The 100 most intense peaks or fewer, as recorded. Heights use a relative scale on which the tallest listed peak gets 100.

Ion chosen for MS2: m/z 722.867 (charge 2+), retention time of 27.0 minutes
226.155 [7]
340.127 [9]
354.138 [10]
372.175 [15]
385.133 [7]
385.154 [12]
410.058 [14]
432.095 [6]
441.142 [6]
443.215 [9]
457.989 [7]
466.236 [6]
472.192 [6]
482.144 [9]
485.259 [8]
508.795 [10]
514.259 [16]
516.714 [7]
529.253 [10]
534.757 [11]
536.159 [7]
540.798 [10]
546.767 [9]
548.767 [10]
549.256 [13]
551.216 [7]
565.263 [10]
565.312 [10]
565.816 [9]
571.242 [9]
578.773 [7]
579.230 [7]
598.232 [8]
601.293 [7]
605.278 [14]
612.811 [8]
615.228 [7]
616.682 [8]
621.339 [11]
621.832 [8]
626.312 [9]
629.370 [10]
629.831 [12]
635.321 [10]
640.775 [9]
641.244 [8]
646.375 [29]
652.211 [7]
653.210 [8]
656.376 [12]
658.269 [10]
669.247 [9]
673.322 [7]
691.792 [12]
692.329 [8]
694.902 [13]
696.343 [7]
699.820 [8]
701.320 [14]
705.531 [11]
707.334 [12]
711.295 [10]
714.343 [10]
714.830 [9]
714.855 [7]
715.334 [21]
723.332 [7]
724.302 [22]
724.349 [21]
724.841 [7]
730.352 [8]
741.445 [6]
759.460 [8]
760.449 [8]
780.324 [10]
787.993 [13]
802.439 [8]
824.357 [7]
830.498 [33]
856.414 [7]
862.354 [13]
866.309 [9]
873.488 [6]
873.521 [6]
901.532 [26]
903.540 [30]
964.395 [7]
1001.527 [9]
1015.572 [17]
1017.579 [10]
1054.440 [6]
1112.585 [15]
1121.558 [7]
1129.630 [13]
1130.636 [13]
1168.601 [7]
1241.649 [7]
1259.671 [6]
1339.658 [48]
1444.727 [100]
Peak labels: 646.375 = y5, 759.460 = y6, 830.498 = y7, 901.532 = y8, 1015.572 = y9, 1129.630 = y10, 565.312 = y10²⁺, 629.831 = y11²⁺, 615.228 = b6, 741.445 = y6-H2O, 1112.585 = y10-NH3, 1241.649 = y11-NH3, 669.247 = b7-NH3, 714.343 = precursor-NH3²⁺, 1444.727 = precursor, 565.816 = y10²⁺ isotope, 1130.636 = y10 isotope
Call: DAENNAAIEELKK (99%)
Molecular formula: C60H101N17O24 | Bonds covered: 7 of 12 | Precursor neutral mass: 1443.719 Da

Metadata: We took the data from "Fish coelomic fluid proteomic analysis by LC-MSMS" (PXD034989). The peptides result from digestion with trypsin. The mass spectrometer used for acquisition was timsTOF Pro.